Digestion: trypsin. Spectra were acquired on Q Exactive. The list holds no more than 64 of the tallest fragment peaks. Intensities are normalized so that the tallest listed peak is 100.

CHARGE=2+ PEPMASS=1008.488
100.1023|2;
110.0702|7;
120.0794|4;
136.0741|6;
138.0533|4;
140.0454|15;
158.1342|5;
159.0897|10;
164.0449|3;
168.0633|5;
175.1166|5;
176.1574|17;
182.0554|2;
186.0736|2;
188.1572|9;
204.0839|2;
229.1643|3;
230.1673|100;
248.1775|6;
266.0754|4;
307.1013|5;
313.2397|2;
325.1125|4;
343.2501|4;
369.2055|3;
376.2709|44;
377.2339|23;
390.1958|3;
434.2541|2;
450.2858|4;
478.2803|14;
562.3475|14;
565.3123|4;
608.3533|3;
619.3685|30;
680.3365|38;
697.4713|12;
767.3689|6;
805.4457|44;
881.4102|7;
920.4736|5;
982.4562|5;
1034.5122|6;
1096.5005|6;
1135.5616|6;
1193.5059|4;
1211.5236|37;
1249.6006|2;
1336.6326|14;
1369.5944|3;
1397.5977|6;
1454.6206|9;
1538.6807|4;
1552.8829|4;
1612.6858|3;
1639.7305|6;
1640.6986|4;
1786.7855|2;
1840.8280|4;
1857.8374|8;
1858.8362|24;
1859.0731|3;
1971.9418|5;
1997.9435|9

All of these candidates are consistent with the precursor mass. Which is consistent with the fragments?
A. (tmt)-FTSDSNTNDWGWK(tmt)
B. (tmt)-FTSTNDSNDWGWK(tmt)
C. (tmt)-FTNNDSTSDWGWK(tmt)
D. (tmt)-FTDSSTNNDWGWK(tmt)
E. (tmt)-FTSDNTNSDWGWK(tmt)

Final answer: A, (tmt)-FTSDSNTNDWGWK(tmt). Count of matched b and y ions: 23 for A, 17 for B, 14 for C, 20 for D and 17 for E.

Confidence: 99%
Assignments: Imm-F = 120.0794; Imm-W = 159.0897; cleaved tag = 230.1673; y1+ = 376.2709; b1+ = 377.2339; a2+ = 450.2858; b2+ = 478.2803; y2+ = 562.3475; b3+ = 565.3123; y3+ = 619.3685; b4+ = 680.3365; b5+ = 767.3689; y4+ = 805.4457; b6+ = 881.4102; y5+ = 920.4736; b7+ = 982.4562; y6+ = 1034.5122; b8+ = 1096.5005; y7+ = 1135.5616; b9-H2O+ = 1193.5059; b9+ = 1211.5236; y8+ = 1249.6006; y9+ = 1336.6326; b10+ = 1397.5977; b11+ = 1454.6206; y11+ = 1538.6807; y12+ = 1639.7305; b12+ = 1640.6986